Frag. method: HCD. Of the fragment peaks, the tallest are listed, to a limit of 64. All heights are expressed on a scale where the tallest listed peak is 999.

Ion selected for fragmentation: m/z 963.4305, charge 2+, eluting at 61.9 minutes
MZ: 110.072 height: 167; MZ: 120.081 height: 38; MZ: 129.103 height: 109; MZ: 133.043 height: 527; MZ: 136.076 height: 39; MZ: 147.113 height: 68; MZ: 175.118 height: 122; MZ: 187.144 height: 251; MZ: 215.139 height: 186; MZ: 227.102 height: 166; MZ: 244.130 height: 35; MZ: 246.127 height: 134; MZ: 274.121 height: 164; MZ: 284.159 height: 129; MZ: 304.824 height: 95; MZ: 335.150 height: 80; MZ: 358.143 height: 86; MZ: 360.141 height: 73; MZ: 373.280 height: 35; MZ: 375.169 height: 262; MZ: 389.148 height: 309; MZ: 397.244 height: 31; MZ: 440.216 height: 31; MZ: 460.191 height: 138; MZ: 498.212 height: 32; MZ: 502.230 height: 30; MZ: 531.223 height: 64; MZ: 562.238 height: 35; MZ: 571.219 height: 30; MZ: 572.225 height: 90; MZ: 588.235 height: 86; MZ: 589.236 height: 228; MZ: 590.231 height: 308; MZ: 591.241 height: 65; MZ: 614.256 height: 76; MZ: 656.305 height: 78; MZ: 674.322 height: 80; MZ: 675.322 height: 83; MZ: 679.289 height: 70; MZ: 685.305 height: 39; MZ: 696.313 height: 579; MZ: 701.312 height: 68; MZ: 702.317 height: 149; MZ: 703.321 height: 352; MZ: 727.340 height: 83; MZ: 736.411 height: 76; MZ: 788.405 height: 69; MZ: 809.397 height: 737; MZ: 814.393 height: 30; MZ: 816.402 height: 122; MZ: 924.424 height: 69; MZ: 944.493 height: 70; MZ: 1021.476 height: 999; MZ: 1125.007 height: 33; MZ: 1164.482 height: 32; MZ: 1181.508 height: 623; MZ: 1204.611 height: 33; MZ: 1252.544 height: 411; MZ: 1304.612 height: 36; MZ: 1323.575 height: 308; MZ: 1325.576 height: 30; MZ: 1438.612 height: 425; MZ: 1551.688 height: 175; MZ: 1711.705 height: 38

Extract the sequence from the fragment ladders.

Neutral mass 1924.846 Da (precursor m/z 963.4305, 2+).

y ladder, starting at 19.018 for water plus a proton, read from the C-terminus:
y1 175.118: +156.100 = R
y2 335.150: +160.032 = C(+57.02)
y3 498.212: +163.062 = Y
y5 696.313: +198.101 = a gap consistent with P + T
y6 809.397: +113.084 = L/I
y7 924.424: +115.027 = D
y8 1021.476: +97.052 = P
y9 1181.508: +160.032 = C(+57.02)
y10 1252.544: +71.036 = A
y11 1323.575: +71.031 = A
y12 1438.612: +115.037 = D
y13 1551.688: +113.076 = L/I
Delta (MH+ - last y): 374.17 = an unassigned stretch

b ions: N-terminus first, starting mass one proton (1.007):
b2 215.139: +214.132 = a gap consistent with L/I + T
b3 375.169: +160.030 = C(+57.02)
b ion 674.322: +299.153 = a gap consistent with L/I + W

Combined: (214.132 Da)C[Carbamidomethyl]LDAAC[Carbamidomethyl]PDL(198.101 Da)YC[Carbamidomethyl]R. These steps give only the mass of each gap. Leu and Ile weigh the same, so both are written L.

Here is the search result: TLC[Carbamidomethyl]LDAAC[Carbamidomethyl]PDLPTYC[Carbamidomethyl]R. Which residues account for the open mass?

The gap of 214.132 is TL, calculated 214.132.
The gap of 198.101 is PT, calculated 198.100.
Whole peptide: calculated 1924.848 Da, measured 1924.846.

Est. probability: 0.99
Peaks accounted for:
133.043: imm. C(cam)
136.076: imm. Y
175.118: y1
187.144: a2
215.139: b2
246.127: int. LC[Carbamidomethyl]-CO
274.121: int. LC[Carbamidomethyl]
335.150: y2
375.169: b3
389.148: int. C[Carbamidomethyl]LD
498.212: y3
502.230: int. LC[Carbamidomethyl]LD
656.305: b6-H2O
674.322: b6
679.289: y5-NH3
696.313: y5
727.340: b7-H2O
809.397: y6
924.424: y7
1021.476: y8
1164.482: y9-NH3
1181.508: y9
1252.544: y10
1323.575: y11
1438.612: y12
1551.688: y13